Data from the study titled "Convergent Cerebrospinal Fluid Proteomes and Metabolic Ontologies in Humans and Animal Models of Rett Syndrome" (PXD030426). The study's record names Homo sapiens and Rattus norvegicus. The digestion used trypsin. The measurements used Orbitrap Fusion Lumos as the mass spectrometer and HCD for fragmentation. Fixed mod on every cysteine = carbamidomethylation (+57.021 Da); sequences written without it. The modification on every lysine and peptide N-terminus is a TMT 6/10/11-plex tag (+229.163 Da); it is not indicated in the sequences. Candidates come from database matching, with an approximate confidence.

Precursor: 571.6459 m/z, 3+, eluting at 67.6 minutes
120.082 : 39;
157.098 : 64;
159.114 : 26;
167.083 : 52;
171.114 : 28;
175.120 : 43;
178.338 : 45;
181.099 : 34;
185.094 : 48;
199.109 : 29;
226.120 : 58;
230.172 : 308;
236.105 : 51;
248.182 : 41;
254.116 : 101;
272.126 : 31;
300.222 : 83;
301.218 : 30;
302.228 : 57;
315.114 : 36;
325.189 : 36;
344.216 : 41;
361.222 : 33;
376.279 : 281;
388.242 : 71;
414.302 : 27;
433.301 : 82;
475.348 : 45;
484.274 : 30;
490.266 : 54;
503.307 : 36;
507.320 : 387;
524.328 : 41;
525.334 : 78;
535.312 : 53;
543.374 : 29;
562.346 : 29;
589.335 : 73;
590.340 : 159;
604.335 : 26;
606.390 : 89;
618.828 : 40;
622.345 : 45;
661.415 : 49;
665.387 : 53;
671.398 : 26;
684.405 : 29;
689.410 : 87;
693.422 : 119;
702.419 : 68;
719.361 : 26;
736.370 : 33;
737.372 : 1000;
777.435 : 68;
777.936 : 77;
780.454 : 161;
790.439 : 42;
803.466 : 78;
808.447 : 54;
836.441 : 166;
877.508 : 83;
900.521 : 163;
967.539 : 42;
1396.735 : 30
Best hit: GTFSDVPSSVMK, 0.99
Chemical formula: C70[13C]8H127N15[15N]2O23S
Explained intensity: 59%
Cleavages seen: 10 of 11
Measured neutral mass: 1711.916 Da
Order taken from the database: G1-T2
Annotation:
ion	m/z
Imm-F	120.082
PS-CO internal	157.098
PS-H2O internal	167.083
PS internal	185.094
tag ion	230.172
PSS-H2O internal	254.116
PSS internal	272.126
y1	376.279
b2	388.242
y2	507.320
b3	535.312
b4-H2O	604.335
y3	606.390
b4	622.345
y4	693.422
b5-H2O	719.361
b5	737.372
y5	780.454
a6	808.447
b6	836.441
y6	877.508